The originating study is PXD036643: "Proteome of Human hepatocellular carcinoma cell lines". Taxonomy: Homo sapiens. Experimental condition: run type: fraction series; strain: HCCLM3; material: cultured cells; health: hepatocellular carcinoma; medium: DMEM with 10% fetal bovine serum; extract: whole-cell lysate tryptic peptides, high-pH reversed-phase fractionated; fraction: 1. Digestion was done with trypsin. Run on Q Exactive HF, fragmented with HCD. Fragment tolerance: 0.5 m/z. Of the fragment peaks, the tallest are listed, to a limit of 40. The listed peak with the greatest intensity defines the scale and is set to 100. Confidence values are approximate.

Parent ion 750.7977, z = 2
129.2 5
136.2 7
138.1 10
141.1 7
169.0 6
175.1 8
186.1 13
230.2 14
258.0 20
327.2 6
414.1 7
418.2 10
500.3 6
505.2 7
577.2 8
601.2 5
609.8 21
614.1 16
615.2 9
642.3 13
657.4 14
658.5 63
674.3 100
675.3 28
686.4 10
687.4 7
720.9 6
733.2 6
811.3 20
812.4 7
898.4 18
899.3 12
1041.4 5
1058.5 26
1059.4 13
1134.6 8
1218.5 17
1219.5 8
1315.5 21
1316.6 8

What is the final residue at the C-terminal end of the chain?
The residue is arginine (R).

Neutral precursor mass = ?
Evaluating 2 × (m/z − 1.00728) gives 1499.581 Da.

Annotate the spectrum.
169.0 = b2-17; 175.1 = y1; 186.1 = b2; 414.1 = b7^2; 577.2 = y4; 609.8 = y9^2; 658.5 = y10^2; 674.3 = y5; 675.3 = y5 iso1; 811.3 = y6; 812.4 = y6 iso1; 898.4 = y7; 899.3 = y7 iso1; 1041.4 = y8-17; 1058.5 = y8; 1059.4 = y8 iso1; 1218.5 = y9; 1219.5 = y9 iso1; 1315.5 = y10; 1316.6 = y10 iso1

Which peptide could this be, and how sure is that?
* ANPC(+57.02)C(+57.02)SHPC(+57.02)QNR: 0.99

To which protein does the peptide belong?
Prostaglandin G/H synthase 2 (PTGS2, P35354), residues 18 to 29.

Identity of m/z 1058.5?
The ion y8 gives the peak at m/z 1058.5; it corresponds to the last 8 residues (CSHPCQNR), charge 1+.

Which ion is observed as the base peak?
Ion: y5. m/z: 674.3. Corresponds to the last 5 residues (PCQNR), charge 1+.